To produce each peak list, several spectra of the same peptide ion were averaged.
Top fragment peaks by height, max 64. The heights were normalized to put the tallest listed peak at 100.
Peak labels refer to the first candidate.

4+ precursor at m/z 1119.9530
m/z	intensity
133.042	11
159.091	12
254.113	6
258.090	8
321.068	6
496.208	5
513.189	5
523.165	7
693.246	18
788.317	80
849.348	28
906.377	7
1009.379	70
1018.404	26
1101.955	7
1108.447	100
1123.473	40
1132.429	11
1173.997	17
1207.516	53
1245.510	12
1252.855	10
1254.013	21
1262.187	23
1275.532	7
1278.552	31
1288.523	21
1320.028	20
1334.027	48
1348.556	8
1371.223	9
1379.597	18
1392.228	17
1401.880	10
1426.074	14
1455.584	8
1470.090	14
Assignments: 1108.447 (y8) | 788.317 (b6) | 1009.379 (y7) | 1207.516 (y9) | 1334.027 (b21++) | 1123.473 (b18++) | 1278.552 (y10) | 849.348 (y6) | 1018.404 (b16++) | 1262.187 (b31+++) | 1254.013 (b20++) | 693.246 (y5) | 1379.597 (y11) | 1173.997 (b19++) | 1426.074 (b23++) | 159.091 (imm W) | 1245.510 (b10) | 133.042 (imm C(cam)) | 1132.429 (b9) | 258.090 (int PC[+57.0215]) | 321.068 (int C[+57.0215]C[+57.0215])
Plausible peptides: {"RPVC[+57.0215]C[+57.0215]DPC[+57.0215]SLQEGC[+57.0215]C[+57.0215]RPITC[+57.0215]C[+57.0215]PSSC[+57.0215]TAVVC[+57.0215]RPC[+57.0215]C[+57.0215]WA": "fairly high"}
Mods: carbamidomethylation on C4, carbamidomethylation on C5, carbamidomethylation on C8, carbamidomethylation on C14, carbamidomethylation on C15, carbamidomethylation on C20, carbamidomethylation on C21, carbamidomethylation on C25, carbamidomethylation on C30, carbamidomethylation on C33 and carbamidomethylation on C34 | Monoisotopic mass: 4475.7828 Da

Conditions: Species sampled: Homo sapiens. Precursors were fragmented using HCD.